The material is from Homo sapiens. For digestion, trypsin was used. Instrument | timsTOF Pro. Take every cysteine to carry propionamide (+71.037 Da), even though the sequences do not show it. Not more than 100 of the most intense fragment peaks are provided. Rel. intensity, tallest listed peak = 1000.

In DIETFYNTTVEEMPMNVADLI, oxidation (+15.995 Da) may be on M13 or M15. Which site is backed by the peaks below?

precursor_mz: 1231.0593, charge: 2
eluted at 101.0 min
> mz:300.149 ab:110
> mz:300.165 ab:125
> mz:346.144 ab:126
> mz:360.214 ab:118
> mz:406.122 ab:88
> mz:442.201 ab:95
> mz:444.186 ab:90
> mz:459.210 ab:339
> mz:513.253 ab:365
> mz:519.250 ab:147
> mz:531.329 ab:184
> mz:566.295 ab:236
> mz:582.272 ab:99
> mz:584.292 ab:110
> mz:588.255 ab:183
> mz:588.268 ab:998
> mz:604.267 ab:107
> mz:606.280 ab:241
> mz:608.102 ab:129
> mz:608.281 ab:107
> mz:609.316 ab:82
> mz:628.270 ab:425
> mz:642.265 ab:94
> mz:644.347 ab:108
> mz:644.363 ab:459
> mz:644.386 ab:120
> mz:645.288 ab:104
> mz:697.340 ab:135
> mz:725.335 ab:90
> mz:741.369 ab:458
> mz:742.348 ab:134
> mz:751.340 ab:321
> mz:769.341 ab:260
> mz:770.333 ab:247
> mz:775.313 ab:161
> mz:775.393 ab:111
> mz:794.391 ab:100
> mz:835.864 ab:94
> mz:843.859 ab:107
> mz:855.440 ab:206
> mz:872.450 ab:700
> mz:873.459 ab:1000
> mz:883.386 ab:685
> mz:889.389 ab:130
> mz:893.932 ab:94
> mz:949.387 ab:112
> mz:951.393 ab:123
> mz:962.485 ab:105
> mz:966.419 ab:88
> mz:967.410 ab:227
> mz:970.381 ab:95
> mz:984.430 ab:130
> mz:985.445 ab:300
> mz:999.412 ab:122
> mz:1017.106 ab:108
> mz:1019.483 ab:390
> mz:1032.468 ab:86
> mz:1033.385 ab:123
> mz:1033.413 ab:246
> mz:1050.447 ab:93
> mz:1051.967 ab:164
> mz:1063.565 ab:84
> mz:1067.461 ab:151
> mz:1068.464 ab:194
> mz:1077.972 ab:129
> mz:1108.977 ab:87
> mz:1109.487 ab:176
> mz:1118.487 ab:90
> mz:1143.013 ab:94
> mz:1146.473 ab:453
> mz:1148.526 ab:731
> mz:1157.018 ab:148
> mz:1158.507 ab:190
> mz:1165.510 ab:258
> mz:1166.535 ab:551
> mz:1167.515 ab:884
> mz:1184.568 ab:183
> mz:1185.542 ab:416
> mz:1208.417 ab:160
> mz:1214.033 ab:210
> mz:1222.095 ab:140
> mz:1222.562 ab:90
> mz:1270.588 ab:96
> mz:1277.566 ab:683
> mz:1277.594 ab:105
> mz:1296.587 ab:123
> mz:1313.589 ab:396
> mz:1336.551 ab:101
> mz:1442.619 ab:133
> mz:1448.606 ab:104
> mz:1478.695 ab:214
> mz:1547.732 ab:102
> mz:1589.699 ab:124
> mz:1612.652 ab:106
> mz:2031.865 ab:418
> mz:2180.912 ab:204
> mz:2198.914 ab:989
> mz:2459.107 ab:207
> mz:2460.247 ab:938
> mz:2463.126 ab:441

Localized to M13: DIETFYNTTVEEM[Oxidation]PMNVADLI. The ions y7 at 775.393, y8 at 872.450 and b13 at 1589.699 fit M13 and not M15.

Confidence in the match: near certain, 99%
Identified fragments: 360.214 y3, 459.210 b4, 588.268 b5-H2O, 606.280 b5, 644.363 y6, 751.340 b6-H2O, 769.341 b6, 775.393 y7, 855.440 y8-NH3, 872.450 y8, 883.386 b7, 966.419 b8-H2O, 967.410 b8-NH3, 984.430 b8, 1019.483 y9, 1067.461 b9-H2O, 1068.464 b9-NH3, 1148.526 y10, 1166.535 b10-H2O, 1167.515 b10-NH3, 1184.568 b10, 1222.562 prec-NH3²⁺, 1277.566 y11, 1296.587 b11-NH3, 1313.589 b11, 1442.619 b12, 1589.699 b13, 2198.914 b19-H2O